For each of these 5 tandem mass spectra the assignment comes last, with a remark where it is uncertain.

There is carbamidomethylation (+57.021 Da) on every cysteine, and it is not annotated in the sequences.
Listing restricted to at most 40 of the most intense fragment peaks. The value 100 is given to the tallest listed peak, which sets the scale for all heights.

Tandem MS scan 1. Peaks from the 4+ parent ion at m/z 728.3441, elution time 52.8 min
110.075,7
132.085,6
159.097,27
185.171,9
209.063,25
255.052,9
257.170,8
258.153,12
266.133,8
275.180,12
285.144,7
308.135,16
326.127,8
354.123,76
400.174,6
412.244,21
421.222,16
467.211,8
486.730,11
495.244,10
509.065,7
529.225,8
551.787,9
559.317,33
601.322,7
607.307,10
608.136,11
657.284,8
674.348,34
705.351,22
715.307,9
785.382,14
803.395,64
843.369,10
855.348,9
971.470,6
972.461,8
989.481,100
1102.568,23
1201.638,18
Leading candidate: [Acetyl]-YGREDVKMVGEKCDVLWEDFHQK
Confidence: 45%
Assigned peaks: no ion series assigned

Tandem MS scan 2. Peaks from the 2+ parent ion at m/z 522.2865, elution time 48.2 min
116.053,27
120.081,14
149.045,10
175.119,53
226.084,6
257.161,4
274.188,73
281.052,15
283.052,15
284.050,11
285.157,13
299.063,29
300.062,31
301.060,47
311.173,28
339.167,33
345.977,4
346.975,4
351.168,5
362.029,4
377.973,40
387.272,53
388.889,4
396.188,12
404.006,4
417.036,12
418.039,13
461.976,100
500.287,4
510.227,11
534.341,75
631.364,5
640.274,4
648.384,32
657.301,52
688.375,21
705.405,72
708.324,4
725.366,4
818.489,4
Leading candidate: [Gln->pyro-Glu]-QNLGNFIVR
Confidence: 99%
Formula: C47H74N14O13
Backbone bonds with an ion: 7 of 8
Residues whose order the peaks leave open: Q1-N2
Assigned peaks:
175.12  y(1)+
274.19  y(2)+
387.27  y(3)+
534.34  y(4)+
648.38  y(5)+
705.41  y(6)+
818.49  y(7)+
226.08  b(2)+
339.17  b(3)+
396.19  b(4)+
510.23  b(5)+
657.30  b(6)+
257.16  y(2)-NH3+
688.38  y(6)-NH3+
640.27  b(6)-NH3+
311.17  a(3)+
285.16  internal NLG
120.08  imm(F)

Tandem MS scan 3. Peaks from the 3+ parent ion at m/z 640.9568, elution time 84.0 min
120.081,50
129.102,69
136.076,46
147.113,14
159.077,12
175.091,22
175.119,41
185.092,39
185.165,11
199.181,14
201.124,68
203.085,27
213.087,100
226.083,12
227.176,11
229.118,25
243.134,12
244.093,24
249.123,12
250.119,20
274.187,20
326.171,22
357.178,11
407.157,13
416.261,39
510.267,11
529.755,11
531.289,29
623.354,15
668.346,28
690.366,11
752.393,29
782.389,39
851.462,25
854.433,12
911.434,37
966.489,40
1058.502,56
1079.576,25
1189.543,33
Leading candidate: PDIENYMFENHDQLR
Confidence: 99%
Formula: C83H121N23O28S
Backbone bonds with an ion: 10 of 14
Residues whose order the peaks leave open: P1-D2, E4-Y6, Q13-L14
Assigned peaks:
175.12  y(1)+
416.26  y(3)+
531.29  y(4)+
668.35  y(5)+
782.39  y(6)+
911.43  y(7)+
1058.50  y(8)+
529.76  y(8)++
1189.54  y(9)+
213.09  b(2)+
326.17  b(3)+
185.09  a(2)+
201.12  internal DI-CO
226.08  internal EN-H2O
229.12  internal DI
243.13  internal IE
244.09  internal EN
357.18  internal IEN
407.16  internal ENY
120.08  imm(F)
136.08  imm(Y)

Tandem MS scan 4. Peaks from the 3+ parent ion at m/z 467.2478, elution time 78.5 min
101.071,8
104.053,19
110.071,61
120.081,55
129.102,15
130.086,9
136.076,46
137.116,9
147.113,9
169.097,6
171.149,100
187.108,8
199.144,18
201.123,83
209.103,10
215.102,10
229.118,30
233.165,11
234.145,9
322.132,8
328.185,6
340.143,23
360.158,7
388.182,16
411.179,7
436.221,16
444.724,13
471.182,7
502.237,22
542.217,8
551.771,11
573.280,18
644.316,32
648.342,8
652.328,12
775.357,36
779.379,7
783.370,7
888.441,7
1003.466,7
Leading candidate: [Acetyl]-RVVDLMAHMASK
Confidence: 90%
Formula: C59H102N18O17S2
Backbone bonds with an ion: 9 of 11
Residues whose order the peaks leave open: R1-V2, M9-A10
Assigned peaks:
147.11  y(1)+
234.15  y(2)+
436.22  y(4)+
573.28  y(5)+
644.32  y(6)+
775.36  y(7)+
388.18  y(7)++
888.44  y(8)+
444.72  y(8)++
1003.47  y(9)+
502.24  y(9)++
551.77  y(10)++
129.10  y(1)-H2O+
130.09  y(1)-NH3+
328.19  internal VDL
340.14  internal MAH
360.16  internal DLM
411.18  internal AHMA
471.18  internal MAHM
104.05  imm(M)
110.07  imm(H)

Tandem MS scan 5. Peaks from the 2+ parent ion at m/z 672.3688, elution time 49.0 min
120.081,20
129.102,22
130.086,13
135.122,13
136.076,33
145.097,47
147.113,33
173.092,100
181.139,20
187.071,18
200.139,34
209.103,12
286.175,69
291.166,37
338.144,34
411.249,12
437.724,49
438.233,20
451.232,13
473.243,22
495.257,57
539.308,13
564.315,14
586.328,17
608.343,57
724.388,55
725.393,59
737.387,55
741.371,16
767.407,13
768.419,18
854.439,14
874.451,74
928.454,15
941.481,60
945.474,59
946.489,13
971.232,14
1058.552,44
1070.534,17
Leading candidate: TALLAHEIGFGSK
Confidence: 99%
Formula: C61H98N16O18
Backbone bonds with an ion: 10 of 12
Residues whose order the peaks leave open: T1-A2, G11-S12
Assigned peaks:
147.11  y(1)+
291.17  y(3)+
438.23  y(4)+
495.26  y(5)+
608.34  y(6)+
737.39  y(7)+
874.45  y(8)+
437.72  y(8)++
945.47  y(9)+
473.24  y(9)++
1058.55  y(10)+
586.33  y(11)++
173.09  b(2)+
286.18  b(3)+
129.10  y(1)-H2O+
130.09  y(1)-NH3+
928.45  y(9)-NH3+
145.10  a(2)+
209.10  internal AH
338.14  internal AHE
451.23  internal LAHE
120.08  imm(F)

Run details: The sample comes from Homo sapiens. Dissociation method: HCD.